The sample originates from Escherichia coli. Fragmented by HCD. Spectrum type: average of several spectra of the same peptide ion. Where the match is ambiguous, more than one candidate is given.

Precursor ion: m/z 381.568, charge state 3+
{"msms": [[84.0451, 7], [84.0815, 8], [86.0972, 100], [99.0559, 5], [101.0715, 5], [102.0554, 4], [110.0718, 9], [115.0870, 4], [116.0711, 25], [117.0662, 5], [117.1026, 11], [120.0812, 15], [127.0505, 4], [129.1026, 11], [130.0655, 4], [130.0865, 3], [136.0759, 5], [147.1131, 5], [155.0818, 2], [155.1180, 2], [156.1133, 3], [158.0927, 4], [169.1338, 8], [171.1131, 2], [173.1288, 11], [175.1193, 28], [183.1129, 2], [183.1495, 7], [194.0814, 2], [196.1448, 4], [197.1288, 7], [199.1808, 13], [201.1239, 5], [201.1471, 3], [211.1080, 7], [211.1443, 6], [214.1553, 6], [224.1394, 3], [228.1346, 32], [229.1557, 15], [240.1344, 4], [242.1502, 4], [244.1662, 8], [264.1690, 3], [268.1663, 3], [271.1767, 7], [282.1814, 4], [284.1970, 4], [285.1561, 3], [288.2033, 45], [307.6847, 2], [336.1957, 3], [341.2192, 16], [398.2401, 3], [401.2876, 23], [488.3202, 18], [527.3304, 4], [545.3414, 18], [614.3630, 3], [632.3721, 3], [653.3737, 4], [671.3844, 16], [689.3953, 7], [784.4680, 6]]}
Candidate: VQLLGSGSILR
Match confidence: 0.99
Theoretical neutral mass: 1141.6819 Da
Protein's organism: Escherichia coli
Stretches of unproven order: V1-Q2
Identified fragments: imm(Q-NH3) 84.0451; imm(L/I) 86.0972; imm(Q) 101.0715; y1-NH3 158.0927; internal-LG 171.1131; internal-SI-CO 173.1288; y1 175.1193; internal-SI-H2O 183.1129; internal-SI 201.1239; y3++ 201.1471; b2-NH3 211.1080; internal-QL-CO 214.1553; b2 228.1346; internal-QL 242.1502; y5-H2O++ 264.1690; y8+++ 268.1663; y2-NH3 271.1767; internal-LLG 284.1970; y2 288.2033; y6-H2O++ 307.6847; y7-H2O++ 336.1957; b3 341.2192; y3 401.2876; y4 488.3202; y5-H2O 527.3304; y5 545.3414; y6-H2O 614.3630; y6 632.3721; y7-H2O 671.3844; y7 689.3953; y8-H2O 784.4680